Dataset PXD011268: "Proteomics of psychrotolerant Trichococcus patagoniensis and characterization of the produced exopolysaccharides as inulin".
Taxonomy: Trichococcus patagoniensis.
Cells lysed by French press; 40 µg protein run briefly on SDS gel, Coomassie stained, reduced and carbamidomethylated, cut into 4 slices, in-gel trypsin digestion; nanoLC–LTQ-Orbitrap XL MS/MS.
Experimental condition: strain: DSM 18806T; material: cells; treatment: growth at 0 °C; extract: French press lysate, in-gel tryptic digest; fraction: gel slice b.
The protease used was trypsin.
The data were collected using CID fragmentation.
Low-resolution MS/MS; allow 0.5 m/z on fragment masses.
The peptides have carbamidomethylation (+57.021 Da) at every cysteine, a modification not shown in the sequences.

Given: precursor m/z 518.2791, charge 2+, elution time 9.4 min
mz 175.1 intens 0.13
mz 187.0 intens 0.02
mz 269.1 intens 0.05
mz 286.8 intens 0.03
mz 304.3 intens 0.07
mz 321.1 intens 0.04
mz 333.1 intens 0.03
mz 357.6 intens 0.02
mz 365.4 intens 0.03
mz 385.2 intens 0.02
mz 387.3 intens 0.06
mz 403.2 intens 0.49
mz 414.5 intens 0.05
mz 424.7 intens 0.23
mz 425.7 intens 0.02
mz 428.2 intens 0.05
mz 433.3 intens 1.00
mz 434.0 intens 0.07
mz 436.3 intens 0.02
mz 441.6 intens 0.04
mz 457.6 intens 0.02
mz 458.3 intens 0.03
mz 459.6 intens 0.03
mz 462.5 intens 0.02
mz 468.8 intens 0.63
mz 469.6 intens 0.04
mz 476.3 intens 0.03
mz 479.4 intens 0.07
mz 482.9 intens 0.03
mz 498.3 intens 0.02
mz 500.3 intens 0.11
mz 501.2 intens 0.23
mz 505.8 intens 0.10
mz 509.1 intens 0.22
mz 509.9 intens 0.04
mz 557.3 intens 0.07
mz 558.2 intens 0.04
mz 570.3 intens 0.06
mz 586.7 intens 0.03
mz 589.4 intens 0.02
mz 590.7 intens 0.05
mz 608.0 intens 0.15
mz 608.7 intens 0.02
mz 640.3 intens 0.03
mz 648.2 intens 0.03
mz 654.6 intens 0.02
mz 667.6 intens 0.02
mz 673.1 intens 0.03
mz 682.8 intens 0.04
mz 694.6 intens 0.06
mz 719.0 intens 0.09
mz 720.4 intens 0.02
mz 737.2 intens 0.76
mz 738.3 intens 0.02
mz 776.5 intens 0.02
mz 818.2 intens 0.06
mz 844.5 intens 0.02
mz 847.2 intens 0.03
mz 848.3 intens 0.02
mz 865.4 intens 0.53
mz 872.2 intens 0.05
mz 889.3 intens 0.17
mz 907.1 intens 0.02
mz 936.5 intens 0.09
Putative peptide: VAKEENFAK (99%)
PTMs: none
Calculated monoisotopic mass: 1034.5397 Da
Bonds covered: 7 of 8
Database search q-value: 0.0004
Protein: Pyruvate kinase (C8U37_10753, A0A2T5ILI6)
Protein positions: 437-445
Organism: Trichococcus patagoniensis
Peak labels: 428.2 b4; 433.3 y7²⁺; 468.8 y8²⁺; 509.1 precursor-H2O²⁺; 557.3 b5; 608.0 y5; 737.2 y6; 738.3 y6 13C; 818.2 b7; 865.4 y7; 872.2 b8-NH3; 889.3 b8; 936.5 y8